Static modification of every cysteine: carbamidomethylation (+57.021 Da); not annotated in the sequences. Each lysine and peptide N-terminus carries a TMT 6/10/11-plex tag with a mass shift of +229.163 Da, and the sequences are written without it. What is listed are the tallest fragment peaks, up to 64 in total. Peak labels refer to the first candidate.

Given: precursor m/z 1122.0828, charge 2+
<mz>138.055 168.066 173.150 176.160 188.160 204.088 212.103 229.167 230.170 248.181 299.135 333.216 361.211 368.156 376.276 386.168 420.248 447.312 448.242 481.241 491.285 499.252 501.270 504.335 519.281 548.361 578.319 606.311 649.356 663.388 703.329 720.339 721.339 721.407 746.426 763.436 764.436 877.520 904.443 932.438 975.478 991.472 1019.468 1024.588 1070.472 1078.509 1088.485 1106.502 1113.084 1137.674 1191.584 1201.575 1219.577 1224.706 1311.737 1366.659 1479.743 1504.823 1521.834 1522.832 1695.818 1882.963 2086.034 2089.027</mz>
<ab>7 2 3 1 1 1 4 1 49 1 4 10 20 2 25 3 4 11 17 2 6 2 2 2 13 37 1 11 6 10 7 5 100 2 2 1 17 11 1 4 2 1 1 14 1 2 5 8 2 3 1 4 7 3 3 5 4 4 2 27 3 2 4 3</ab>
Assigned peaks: 376.28: y1, 447.31: y2, 548.36: y3, 663.39: y4, 764.44: y5, 877.52: y6, 1024.59: y7, 1137.67: y8, 1224.71: y9, 1311.74: y10, 1522.83: y12, 1882.96: y16, 361.21: b1, 448.24: b2, 519.28: b3, 606.31: b4, 721.34: b5, 932.44: b7, 1019.47: b8, 1106.50: b9, 1219.58: b10, 1366.66: b11, 1479.74: b12, 1695.82: b14, 746.43: y5-18, 1504.82: y12-18, 501.27: b3-18, 703.33: b5-18, 1088.49: b9-18, 1201.58: b10-18, 333.22: a1, 420.25: a2, 491.29: a3, 578.32: a4, 904.44: a7, 991.47: a8, 1078.51: a9, 1191.58: a10, 1113.08: precursor-18^2, 212.10: PN internal, 299.14: PNS internal, 386.17: PNSS internal, 499.25: PNSSI internal, 230.17: intact tag
Interpretation: MSASDPNSSIFLTDTAK
Estimated confidence: 0.99
Elemental formula: C91[13C]8H161N21[15N]2O33S
Calculated mass: 2242.1557 Da
Precursor error: -2.1 ppm
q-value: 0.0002
Organism: Homo sapiens
Observed mass: 2242.151 Da

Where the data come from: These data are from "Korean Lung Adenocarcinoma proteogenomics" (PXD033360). Sample species: Homo sapiens. Experimental condition: material: lung tissue; clinical group: never-smoker lung adenocarcinoma without EGFR or ALK alteration; extract: tryptic peptides, high-pH reversed-phase fraction, global proteome; fraction: 19. Protease for the digest: trypsin. Fragmentation by HCD; spectra measured on Q Exactive.